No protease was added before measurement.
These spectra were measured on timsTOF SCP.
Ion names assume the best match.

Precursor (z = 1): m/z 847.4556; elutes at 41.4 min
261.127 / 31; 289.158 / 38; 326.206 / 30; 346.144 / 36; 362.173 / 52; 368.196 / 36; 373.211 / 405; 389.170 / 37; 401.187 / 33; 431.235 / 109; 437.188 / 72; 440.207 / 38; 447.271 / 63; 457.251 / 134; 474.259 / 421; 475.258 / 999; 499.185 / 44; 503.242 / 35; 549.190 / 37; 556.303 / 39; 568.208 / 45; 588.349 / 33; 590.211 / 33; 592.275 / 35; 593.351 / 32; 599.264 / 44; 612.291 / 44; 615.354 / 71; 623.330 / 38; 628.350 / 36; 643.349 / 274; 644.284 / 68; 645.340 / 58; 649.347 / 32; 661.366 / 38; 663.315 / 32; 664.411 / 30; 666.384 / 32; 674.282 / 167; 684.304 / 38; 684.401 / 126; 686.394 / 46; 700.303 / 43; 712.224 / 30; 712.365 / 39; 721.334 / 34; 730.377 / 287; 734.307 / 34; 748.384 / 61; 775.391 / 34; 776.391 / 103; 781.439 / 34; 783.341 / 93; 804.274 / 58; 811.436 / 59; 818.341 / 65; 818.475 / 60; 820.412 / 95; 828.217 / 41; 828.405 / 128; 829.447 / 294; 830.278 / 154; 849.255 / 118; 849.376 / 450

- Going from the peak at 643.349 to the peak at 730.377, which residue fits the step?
  Taking the difference yields 87.028, in agreement with serine (S), residue mass 87.032.

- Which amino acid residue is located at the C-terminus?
  V (valine).

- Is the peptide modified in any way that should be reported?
  No modifications to list.

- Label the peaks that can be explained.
  261.13 b2, 373.21 y4, 457.25 b4-H2O, 474.26 y5, 475.26 b4, 615.35 a6, 643.35 b6, 666.38 y7-H2O, 684.40 y7, 712.37 b7-H2O, 730.38 b7, 829.45 parent-H2O

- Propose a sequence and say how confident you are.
  YPITPASV
P(correct): 99%

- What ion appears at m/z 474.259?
  m/z 474.259 is due to y5, that is, the last 5 residues (TPASV), charge 1+.